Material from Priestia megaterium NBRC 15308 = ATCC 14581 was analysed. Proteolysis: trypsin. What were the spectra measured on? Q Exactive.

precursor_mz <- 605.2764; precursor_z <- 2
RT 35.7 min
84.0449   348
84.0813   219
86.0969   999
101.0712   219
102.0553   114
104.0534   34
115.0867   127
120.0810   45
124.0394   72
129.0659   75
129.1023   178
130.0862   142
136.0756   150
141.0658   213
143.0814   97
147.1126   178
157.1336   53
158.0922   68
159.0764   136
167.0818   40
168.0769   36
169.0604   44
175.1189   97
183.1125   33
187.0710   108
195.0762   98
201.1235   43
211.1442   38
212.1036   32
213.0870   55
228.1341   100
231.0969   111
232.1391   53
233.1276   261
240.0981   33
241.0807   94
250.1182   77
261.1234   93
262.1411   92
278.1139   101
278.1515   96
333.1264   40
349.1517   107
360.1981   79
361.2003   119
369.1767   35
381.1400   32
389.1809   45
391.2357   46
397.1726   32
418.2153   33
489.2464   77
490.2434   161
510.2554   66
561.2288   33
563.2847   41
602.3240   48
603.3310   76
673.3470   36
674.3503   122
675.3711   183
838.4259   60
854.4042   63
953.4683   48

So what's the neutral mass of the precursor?
1208.538 Da. Working: subtract the proton mass 1.00728 from the m/z, then multiply by 2.

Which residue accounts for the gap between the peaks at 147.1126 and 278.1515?
The interval measures 131.0389 and matches methionine (M), residue mass 131.0405.

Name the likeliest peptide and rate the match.
EEPYQGDIMK
Confidence: very high

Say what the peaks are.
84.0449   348 imm(E-H2O)
84.0813   219 imm(K-NH3)
86.0969   999 imm(L/I)
101.0712   219 imm(Q)
102.0553   114 a1
104.0534   34 imm(M)
115.0867   127 none
120.0810   45 none
124.0394   72 none
129.0659   75 none
129.1023   178 y1-H2O
130.0862   142 y1-NH3
136.0756   150 imm(Y)
141.0658   213 none
143.0814   97 none
147.1126   178 y1
157.1336   53 none
158.0922   68 none
159.0764   136 none
167.0818   40 none
168.0769   36 none
169.0604   44 none
175.1189   97 none
183.1125   33 none
187.0710   108 none
195.0762   98 none
201.1235   43 none
211.1442   38 none
212.1036   32 none
213.0870   55 none
228.1341   100 none
231.0969   111 a2
232.1391   53 none
233.1276   261 none
240.0981   33 none
241.0807   94 b2-H2O
250.1182   77 none
261.1234   93 y2-NH3
262.1411   92 none
278.1139   101 none
278.1515   96 y2
333.1264   40 none
349.1517   107 YQG internal
360.1981   79 none
361.2003   119 none
369.1767   35 none
381.1400   32 none
389.1809   45 PYQ internal
391.2357   46 y3
397.1726   32 none
418.2153   33 none
489.2464   77 none
490.2434   161 none
510.2554   66 none
561.2288   33 PYQGD internal
563.2847   41 y5
602.3240   48 none
603.3310   76 none
673.3470   36 none
674.3503   122 none
675.3711   183 none
838.4259   60 none
854.4042   63 y7
953.4683   48 none

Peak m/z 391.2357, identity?
The annotation at m/z 391.2357 is y3, which stands for the last 3 residues (IMK), charge 1+.